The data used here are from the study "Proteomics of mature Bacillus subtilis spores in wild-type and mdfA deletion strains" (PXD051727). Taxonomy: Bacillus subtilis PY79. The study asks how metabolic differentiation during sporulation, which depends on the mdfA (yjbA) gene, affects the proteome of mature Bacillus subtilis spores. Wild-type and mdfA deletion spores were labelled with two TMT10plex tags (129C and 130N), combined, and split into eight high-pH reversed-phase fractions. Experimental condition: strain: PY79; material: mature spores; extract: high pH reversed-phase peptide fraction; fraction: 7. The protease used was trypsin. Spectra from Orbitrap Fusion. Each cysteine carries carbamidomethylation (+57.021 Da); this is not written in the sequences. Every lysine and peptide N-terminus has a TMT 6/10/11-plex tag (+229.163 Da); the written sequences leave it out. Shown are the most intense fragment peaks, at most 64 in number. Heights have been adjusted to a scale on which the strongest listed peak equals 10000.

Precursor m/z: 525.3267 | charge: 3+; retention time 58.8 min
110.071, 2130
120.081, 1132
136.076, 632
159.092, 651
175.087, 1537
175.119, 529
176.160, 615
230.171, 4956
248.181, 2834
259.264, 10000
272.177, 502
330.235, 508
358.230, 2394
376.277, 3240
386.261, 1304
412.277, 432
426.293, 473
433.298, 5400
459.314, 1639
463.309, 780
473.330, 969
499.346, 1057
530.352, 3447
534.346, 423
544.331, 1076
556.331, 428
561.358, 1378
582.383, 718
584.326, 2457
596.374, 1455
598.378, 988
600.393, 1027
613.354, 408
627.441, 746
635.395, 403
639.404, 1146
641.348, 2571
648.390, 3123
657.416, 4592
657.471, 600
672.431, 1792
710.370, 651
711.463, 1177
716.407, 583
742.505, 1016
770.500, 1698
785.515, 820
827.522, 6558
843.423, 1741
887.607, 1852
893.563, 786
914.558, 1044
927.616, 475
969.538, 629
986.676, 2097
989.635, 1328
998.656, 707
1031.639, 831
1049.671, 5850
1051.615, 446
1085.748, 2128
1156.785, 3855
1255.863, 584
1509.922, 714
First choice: VGITGLGVSQGK
Conf.: almost certain
Other candidates: none
PTMs: only the fixed ones; Formula: C64[13C]8H126N16[15N]2O20; Calculated mass: 1572.9605 Da; Mass error: -1.4 ppm; Backbone bonds with an ion: 10 of 11; Organism: Bacillus subtilis; Measured neutral mass: 1572.958 Da
Assignments: 230.171 = cleaved tag, 376.277 = y1, 386.261 = b2, 433.298 = y2, 499.346 = b3, 544.331 = y3-NH3, 561.358 = y3, 582.383 = b4-H2O, 600.393 = b4, 639.404 = b5-H2O, 648.390 = y4, 657.416 = b5, 742.505 = a6, 770.500 = b6, 827.522 = b7